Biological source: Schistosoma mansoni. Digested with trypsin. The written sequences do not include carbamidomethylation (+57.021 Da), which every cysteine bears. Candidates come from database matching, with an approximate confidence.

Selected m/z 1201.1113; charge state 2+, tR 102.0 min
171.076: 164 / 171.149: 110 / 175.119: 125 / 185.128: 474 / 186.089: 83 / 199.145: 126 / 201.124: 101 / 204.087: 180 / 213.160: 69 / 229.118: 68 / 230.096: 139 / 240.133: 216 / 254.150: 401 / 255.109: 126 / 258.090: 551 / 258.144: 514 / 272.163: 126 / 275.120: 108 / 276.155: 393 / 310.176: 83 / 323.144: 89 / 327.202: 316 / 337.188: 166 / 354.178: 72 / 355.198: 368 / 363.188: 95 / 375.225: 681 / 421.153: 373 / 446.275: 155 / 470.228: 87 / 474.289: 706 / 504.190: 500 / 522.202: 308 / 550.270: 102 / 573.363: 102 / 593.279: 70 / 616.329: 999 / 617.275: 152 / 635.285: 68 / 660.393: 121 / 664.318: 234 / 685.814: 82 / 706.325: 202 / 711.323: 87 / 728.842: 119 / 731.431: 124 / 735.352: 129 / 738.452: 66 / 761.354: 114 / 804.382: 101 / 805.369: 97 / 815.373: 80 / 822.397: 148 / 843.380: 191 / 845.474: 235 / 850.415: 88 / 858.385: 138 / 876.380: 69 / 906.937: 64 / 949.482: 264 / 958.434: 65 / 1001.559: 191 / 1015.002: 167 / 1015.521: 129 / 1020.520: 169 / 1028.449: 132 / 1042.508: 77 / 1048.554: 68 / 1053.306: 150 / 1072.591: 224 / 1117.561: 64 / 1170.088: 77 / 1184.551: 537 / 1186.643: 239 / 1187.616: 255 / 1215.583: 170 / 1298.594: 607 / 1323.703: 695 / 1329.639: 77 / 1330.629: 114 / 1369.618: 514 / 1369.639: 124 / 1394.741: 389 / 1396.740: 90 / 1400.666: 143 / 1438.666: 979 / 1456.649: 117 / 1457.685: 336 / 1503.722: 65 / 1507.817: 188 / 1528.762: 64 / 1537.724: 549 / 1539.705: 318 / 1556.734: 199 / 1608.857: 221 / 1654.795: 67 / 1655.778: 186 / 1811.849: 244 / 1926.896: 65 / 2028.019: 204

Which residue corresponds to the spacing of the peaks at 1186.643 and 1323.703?
Subtraction gives 137.060, which matches the residue mass of histidine (H) (137.059).

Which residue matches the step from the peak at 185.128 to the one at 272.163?
A gap of 87.035 fits serine (S), residue mass 87.032.

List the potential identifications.
ALSTPCYTIAHNAGVNASVVVEK
Chance of being right: 0.99

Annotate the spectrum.
276.155 = y(2), 375.225 = y(3), 474.289 = y(4), 573.363 = y(5), 660.393 = y(6), 731.431 = y(7), 845.474 = y(8), 1001.559 = y(10), 1072.591 = y(11), 1186.643 = y(12), 1323.703 = y(13), 1394.741 = y(14), 1507.817 = y(15), 1608.857 = y(16), 1015.002 = y(19)²⁺, 185.128 = b(2), 272.163 = b(3), 1215.583 = b(11), 1329.639 = b(12), 1400.666 = b(13), 1457.685 = b(14), 1556.734 = b(15), 258.144 = y(2)-H2O, 254.150 = b(3)-H2O, 355.198 = b(4)-H2O, 1811.849 = b(18)-NH3, 1528.762 = a(15), 323.144 = int AHN, 421.153 = int PCY, 522.202 = int TPCY, 635.285 = int PCYTI, 706.325 = int PCYTIA

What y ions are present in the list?
y2, y3, y4, y5, y6, y7, y8, y10, y11, y12, y13, y14, y15, y16 and y19.

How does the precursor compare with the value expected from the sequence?
The computed m/z is 1201.1126; the error is therefore -1.1 ppm.